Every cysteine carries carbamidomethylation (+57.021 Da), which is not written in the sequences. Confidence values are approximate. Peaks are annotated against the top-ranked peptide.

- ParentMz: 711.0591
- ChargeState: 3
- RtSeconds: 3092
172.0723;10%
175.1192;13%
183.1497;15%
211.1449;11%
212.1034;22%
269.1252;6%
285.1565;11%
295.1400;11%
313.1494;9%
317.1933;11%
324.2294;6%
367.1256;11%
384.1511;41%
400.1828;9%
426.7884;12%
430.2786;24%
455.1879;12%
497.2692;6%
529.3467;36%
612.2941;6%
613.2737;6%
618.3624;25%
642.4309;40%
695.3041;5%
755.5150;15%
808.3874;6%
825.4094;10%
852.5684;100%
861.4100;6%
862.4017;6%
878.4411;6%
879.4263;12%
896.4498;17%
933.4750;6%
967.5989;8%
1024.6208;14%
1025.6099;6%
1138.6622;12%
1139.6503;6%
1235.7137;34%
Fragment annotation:
175.1192,y1 +R
317.1933,y3 +AA
430.2786,y4 +I
529.3467,y5 +V
642.4309,y6 +I
755.5150,y7 +L
852.5684,y8 +P
426.7884,y8(2+)
967.5989,y9 +D
1024.6208,y10 +G
1138.6622,y11 +N
1235.7137,y12 +P
618.3624,y12(2+)
172.0723,b2 +NG
285.1565,b3 +L
400.1828,b4 +D
825.4094,b8
896.4498,b9 +A
695.3041,b7-17
808.3874,b8-17
878.4411,b9-18
879.4263,b9-17
183.1497,internal PL-28
211.1449,internal PL
212.1034,internal PN
269.1252,internal PNG
295.1400,internal PNT-18
313.1494,internal PNT
324.2294,internal PLI
384.1511,internal PNGD
497.2692,internal PNTLA
Hits:
  NGLDPNTLAPNGDPLIVIAAR [70%]
  NGLDPNTLAPNGDPLLVIAAR [30%]
I/L variants: identical fragment masses.
Observed mass: 2130.155 Da

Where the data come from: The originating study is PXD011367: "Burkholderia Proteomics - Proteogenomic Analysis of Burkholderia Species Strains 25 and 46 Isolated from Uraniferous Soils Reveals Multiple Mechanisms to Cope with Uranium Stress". Sample organism: Burkholderia sp. H5.7(2011). Conditions of this sample: strain: SRS-46; genome: SAMN08567954; material: cells; treatment: uranyl nitrate; dose: 1000 µM uranium; time: 1 day; medium: 4 M medium with 0.04% yeast extract. Proteolysis was carried out with trypsin. Spectrometer: Q Exactive.